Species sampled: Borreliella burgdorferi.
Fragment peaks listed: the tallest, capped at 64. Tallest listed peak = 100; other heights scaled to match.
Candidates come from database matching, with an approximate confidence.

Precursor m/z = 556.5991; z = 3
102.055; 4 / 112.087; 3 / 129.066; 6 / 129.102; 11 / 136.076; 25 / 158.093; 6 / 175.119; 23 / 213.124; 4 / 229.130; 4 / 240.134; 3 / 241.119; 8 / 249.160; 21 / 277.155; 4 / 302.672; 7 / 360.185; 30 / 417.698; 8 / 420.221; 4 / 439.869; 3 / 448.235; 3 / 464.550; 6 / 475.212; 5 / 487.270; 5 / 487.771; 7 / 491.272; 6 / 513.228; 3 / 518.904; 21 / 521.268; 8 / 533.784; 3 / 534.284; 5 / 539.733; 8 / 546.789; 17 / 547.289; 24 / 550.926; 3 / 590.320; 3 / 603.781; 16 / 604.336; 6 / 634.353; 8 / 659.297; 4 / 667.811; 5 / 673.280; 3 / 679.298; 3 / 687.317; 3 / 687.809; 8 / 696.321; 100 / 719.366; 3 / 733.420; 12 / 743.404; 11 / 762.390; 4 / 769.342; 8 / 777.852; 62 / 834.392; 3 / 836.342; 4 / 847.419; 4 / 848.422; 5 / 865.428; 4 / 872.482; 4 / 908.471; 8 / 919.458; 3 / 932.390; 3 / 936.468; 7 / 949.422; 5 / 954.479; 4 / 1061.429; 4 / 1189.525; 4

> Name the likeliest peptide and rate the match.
{"IYGQKEDDDRC(+57.02)IR": 0.99}

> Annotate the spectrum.
y11++: 696.321
y12++: 777.852
imm. Y: 136.076
y1+: 175.119
a2+: 249.160
y12+++: 518.904
y9++: 603.781
y8++: 539.733
y11-NH3++: 687.809
y12-NH3++: 769.342
y4++: 302.672
y4+: 604.336
y11+++: 464.550
y1-NH3+: 158.093
y10++: 667.811
b8++: 475.212
b8+: 949.422
b2+: 277.155
y10-NH3++: 659.297
y8-NH3+: 1061.429
y9-NH3+: 1189.525
imm. E: 102.055
y3+: 448.235
parent-NH3+++: 550.926
imm. R-NH3: 112.087
b6+: 719.366
parent++: 834.392
y11-H2O++: 687.317